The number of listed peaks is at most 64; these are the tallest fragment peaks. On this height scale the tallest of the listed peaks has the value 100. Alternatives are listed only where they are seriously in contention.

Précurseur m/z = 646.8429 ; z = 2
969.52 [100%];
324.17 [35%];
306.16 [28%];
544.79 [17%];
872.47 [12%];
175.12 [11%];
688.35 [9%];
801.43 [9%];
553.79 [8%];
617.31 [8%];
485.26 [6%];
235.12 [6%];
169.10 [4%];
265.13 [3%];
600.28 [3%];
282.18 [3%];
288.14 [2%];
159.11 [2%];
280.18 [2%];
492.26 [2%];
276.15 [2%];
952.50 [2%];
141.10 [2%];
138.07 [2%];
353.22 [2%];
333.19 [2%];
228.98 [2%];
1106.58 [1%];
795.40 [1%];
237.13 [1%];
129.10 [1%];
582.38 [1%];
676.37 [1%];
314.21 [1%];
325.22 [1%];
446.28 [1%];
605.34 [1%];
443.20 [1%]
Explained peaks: a2 159.11 | b2-H2O 169.10 | y1 175.12 | int. HP 235.12 | int. VH 237.13 | int. PAI 282.18 | b3-H2O 306.16 | b3 324.17 | int. PAIA 353.22 | int. PMVD 443.20 | y9^2 485.26 | b5 492.26 | y10-H2O^2 544.79 | y10^2 553.79 | y5-NH3 600.28 | b6 605.34 | y5 617.31 | b7 676.37 | y6 688.35 | y7 801.43 | y8 872.47 | y9-NH3 952.50 | y9 969.52 | y10 1106.58
Hits:
1. SVHPAIAPMVDR (0.99)
PTMs: none
Precursor mass error: +0.4 ppm
Bond coverage: 7 of 11
Stretches of unproven order: S1-V2, P8-D11

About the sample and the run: Conditions of this sample: organism: Metallosphaera javensis and Candidatus Micrarchaeota ARM-1; material: whole cells; treatment: co-culture with symbiont ARM-1. Cleaved with trypsin. Mass spectrometer Orbitrap Exploris 480, fragmentation HCD.